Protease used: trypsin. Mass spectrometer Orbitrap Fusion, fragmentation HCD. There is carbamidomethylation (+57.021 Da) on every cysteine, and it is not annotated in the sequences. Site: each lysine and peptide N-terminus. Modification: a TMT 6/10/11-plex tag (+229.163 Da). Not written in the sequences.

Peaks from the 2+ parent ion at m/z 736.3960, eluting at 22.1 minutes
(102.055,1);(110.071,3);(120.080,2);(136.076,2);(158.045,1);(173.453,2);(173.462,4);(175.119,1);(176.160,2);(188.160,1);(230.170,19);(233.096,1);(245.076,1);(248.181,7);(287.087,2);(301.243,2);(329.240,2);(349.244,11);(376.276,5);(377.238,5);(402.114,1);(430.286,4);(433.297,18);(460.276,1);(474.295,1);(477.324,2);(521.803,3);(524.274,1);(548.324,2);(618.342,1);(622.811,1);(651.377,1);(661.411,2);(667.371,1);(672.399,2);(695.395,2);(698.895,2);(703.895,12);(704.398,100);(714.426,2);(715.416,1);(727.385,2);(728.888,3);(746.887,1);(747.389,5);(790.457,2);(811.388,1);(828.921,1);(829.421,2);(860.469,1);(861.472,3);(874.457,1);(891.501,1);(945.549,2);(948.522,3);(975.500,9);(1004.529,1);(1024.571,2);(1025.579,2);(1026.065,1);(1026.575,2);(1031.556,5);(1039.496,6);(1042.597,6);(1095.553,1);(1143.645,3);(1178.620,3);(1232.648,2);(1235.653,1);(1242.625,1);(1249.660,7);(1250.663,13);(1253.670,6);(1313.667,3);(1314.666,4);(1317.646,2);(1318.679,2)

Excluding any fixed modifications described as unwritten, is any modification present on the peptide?
Yes, specifically oxidation on M2 and deamidation on N7.

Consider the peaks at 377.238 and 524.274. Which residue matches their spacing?
A gap of 147.036 fits methionine (M) with oxidation, residue mass 147.035.

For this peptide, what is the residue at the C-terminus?
K (lysine).

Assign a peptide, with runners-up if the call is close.
FM[Oxidation]GTELN[Deamidated]GK
Match confidence: secure, 99%

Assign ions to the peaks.
- 704.398: prec-CH4SO²⁺
- 230.170: intact tag
- 433.297: y2
- 349.244: a1
- 975.500: b7-CH4SO
- 1039.496: b7
- 377.238: b1
- 747.389: b5-CH4SO
- 376.276: y1
- 1031.556: y8-CH4SO
- 948.522: y7
- 548.324: y3
- 661.411: y4
- 790.457: y5
- 727.385: prec-H2O²⁺
- 120.080: Imm-F
- 618.342: b4-CH4SO
- 1095.553: y8
- 460.276: b2-CH4SO
- 102.055: Imm-E
- 860.469: b6-CH4SO
- 891.501: y6
- 524.274: b2
- 811.388: b5

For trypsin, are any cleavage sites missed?
No missed sites.

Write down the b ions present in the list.
b1, b2, b5 and b7.

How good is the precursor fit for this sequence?
With a calculated m/z of 736.3970, the error comes to -1.3 ppm.

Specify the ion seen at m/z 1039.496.
m/z 1039.496 is identified as b7, representing the first 7 residues (FMGTELN), charge 1+.